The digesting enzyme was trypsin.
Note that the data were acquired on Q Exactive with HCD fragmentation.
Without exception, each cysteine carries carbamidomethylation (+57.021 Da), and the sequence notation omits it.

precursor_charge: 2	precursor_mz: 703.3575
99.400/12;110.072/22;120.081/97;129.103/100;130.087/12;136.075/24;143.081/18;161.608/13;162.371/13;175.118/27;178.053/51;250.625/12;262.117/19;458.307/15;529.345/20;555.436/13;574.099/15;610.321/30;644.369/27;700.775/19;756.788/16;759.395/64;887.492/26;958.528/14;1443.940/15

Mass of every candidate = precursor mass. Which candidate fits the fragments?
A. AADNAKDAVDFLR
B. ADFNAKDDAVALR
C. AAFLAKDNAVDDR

Best fit: B

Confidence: very strong, 99%
Labelled peaks: 175.118 y1, 458.307 y4, 529.345 y5, 644.369 y6, 759.395 y7, 887.492 y8, 958.528 y9, 610.321 y11 2+, 262.117 internal FN, 120.081 immonium F